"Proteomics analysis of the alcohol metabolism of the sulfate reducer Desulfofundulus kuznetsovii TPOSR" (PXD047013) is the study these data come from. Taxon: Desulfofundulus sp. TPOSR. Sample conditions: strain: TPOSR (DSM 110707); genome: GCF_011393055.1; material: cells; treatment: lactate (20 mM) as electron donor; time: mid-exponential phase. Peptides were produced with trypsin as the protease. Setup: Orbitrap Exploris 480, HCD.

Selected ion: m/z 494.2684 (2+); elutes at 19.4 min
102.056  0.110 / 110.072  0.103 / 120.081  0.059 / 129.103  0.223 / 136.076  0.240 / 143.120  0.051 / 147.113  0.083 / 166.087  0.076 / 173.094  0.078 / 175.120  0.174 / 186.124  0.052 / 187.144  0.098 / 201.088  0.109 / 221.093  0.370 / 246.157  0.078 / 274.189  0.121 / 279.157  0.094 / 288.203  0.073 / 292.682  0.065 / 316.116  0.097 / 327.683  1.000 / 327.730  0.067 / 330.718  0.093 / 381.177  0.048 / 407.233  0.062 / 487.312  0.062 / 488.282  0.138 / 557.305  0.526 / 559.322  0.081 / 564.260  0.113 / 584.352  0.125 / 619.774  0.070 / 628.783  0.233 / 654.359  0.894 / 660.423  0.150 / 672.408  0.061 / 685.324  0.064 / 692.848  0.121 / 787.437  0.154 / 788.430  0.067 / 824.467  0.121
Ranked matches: {"YGLPPGEVR": 0.99}
PTMs: none
Share of listed intensity explained: 56%
Cleavages seen: 6 of 8
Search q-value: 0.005
Protein match: Pyridoxal phosphate homeostasis protein (SAMN02745219_00665, A0A1M6CFQ8)
Location: 133-141
Observed mass: 986.522 Da
Residues the ladder does not order: P5-E7
Peak assignments: 175.120 -> y1+ | 274.189 -> y2+ | 557.305 -> y5+ | 279.157 -> y5++ | 654.359 -> y6+ | 327.683 -> y6++ | 824.467 -> y8+ | 221.093 -> b2+ | 381.177 -> int PPGE | 102.056 -> imm(E) | 136.076 -> imm(Y)